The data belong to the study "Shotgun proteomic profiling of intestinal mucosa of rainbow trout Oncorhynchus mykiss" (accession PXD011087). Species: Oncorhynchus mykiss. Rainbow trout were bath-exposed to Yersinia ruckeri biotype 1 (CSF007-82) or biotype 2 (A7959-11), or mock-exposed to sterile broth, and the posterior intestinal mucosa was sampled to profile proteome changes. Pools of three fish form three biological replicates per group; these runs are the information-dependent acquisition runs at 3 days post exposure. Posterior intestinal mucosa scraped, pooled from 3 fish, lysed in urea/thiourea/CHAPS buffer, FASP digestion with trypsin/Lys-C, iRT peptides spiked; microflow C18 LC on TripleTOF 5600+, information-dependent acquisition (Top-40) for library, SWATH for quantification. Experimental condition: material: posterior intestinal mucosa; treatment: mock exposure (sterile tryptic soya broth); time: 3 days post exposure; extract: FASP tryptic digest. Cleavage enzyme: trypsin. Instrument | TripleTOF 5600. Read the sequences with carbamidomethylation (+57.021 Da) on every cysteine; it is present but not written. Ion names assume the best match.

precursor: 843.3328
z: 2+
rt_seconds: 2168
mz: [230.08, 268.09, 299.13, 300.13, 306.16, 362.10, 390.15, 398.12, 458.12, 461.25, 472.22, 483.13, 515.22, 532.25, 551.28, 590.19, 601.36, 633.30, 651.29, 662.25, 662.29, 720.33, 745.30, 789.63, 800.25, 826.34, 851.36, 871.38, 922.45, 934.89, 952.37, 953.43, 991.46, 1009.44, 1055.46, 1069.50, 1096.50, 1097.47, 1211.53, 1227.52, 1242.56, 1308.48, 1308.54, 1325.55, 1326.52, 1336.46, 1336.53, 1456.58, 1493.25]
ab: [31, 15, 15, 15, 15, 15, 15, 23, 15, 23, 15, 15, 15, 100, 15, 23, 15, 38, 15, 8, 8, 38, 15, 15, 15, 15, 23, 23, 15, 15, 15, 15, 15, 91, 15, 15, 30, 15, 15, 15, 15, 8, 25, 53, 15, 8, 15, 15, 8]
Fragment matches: y2 = 306.16, y4 = 532.25, y5 = 633.30, y6 = 720.33, y7 = 851.36, y9 = 1009.44, y12 = 1325.55, y13 = 1456.58, b2 = 230.08, b5 = 590.19, y4-NH3 = 515.22, y12-NH3 = 1308.54, DMD internal = 362.10
Candidate sequences:
  NDMDNSGTMSTPEMR (confidence 0.99)
Molecular formula: C63H104N20O28S3
Precursor mass error: +1.2 ppm
Matched intensity: 47%
Backbone bonds with an ion: 9 of 14
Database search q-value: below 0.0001
Observed mass: 1684.651 Da
Order not shown by the fragments: N1-D2, D4-N5, G7-T8, P12-E13, M14-R15